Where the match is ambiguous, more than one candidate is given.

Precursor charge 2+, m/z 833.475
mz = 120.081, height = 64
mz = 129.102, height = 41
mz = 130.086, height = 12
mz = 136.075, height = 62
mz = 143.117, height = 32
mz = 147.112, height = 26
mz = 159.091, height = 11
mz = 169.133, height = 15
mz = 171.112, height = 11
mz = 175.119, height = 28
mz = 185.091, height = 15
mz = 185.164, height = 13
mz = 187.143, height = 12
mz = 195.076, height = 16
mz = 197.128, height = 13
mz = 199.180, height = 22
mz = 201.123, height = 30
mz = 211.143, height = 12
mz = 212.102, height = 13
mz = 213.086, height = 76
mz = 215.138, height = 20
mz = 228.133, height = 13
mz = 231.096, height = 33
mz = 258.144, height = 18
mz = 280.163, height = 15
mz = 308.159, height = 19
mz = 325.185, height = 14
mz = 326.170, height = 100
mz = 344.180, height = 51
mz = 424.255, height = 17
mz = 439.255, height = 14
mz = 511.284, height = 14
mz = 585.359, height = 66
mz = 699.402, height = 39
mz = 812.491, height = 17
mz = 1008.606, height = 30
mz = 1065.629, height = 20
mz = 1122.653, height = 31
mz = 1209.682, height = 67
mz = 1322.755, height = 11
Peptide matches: {"ETLISGGPVINPLVEK": 0.99}
PTMs: none
Share of listed intensity explained: 72%
Cleavages seen: 10 of 15
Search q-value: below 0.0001
Identified fragments:
147.112  y(1)
585.359  y(5)
699.402  y(6)
812.491  y(7)
1008.606  y(9)
1065.629  y(10)
1122.653  y(11)
1209.682  y(12)
1322.755  y(13)
231.096  b(2)
344.180  b(3)
129.102  y(1)-H2O
130.086  y(1)-NH3
258.144  y(2)-H2O
213.086  b(2)-H2O
326.170  b(3)-H2O
439.255  b(4)-H2O
169.133  int. PV-CO
187.143  int. TL-CO
197.128  int. PV
201.123  int. IS
211.143  int. PL
212.102  int. NP
215.138  int. TL
228.133  int. IN
325.185  int. INP
424.255  int. PVIN

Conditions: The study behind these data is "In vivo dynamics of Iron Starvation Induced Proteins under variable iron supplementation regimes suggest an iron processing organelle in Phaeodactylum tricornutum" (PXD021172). Sample organism: Phaeodactylum tricornutum. Conditions of this sample: material: cells. The protein sample was treated with trypsin for digestion. These spectra were measured on Q Exactive Plus.